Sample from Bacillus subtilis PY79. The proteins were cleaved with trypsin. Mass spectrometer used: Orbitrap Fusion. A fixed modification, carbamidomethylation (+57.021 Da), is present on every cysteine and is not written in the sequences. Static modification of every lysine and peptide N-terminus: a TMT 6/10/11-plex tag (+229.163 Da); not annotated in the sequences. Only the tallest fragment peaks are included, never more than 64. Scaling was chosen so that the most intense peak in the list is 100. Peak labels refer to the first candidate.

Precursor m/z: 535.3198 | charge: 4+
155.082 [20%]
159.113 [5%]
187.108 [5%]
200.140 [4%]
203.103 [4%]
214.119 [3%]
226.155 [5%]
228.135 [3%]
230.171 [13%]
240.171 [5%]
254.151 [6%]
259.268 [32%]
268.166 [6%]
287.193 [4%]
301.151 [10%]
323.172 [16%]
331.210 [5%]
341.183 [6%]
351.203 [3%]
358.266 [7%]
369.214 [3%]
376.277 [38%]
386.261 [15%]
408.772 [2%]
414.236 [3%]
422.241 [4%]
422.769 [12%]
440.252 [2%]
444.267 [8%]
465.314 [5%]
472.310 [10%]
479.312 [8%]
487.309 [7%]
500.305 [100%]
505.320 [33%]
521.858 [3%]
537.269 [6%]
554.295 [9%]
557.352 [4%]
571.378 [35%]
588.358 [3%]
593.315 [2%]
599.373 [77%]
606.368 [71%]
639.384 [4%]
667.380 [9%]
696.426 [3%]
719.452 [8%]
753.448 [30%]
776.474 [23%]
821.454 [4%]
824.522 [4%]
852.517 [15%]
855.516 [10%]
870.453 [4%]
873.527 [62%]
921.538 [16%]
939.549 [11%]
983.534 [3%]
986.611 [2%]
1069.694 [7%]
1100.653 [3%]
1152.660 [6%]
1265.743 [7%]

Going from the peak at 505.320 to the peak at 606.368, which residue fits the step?
Delta = 101.048; match: threonine (T) (residue mass 101.048).

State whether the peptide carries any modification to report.
The answer is no.

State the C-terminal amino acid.
Lysine (K)

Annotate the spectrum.
mz,ion
500.31,b3
599.37,b4
606.37,y3
873.53,y6
376.28,y1
571.38,a4
505.32,y2
753.45,b6
776.47,y5
155.08,internal PG
921.54,b8-H2O
386.26,b2
852.52,b7
230.17,intact tag
939.55,b8
855.52,y6-H2O
472.31,a3
301.15,internal SVN
554.30,internal PGVSVN
719.45,y4
487.31,y2-H2O
358.27,a2
1265.74,b11
1152.66,b10
254.15,internal VPG
268.17,internal LPG
341.18,internal PGVS
187.11,internal VS
159.11,internal VS-CO
287.19,b1
824.52,a7
200.14,internal NL-CO
588.36,y3-H2O
414.24,internal SVNL
1100.65,y8
214.12,internal VN
369.21,internal PGIT
696.43,b5
228.14,internal NL
440.25,internal PGVSV
986.61,y7

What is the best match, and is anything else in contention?
GVNVPGVSVNLPGITEK 0.99

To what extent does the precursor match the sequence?
Since the calculated m/z is 535.3201, the error works out to -0.5 ppm.